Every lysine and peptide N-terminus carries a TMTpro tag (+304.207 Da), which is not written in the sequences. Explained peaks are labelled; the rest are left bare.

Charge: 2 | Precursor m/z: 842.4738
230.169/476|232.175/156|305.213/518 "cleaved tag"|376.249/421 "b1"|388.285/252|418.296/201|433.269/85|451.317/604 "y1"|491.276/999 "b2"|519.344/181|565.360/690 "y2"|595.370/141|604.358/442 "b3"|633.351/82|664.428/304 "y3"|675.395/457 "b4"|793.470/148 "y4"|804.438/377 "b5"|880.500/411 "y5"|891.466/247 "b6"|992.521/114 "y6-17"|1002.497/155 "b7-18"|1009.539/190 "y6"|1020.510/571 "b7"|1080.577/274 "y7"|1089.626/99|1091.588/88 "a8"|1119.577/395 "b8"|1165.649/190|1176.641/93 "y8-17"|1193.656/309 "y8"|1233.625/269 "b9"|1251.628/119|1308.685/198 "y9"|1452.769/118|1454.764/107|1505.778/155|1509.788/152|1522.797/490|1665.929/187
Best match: ADIAESQ(deam)VNK - 99%
Mods: deamidation on Q7 | Bond coverage: 9 of 9 | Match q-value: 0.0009

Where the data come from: The material is from Mus musculus. Recorded for this sample: strain: C57BL/6J; genotype: wild type; mixed in run: ages 6, 15, 24 and 30 months. For digestion, trypsin was used. The spectra were recorded on Orbitrap Fusion Lumos.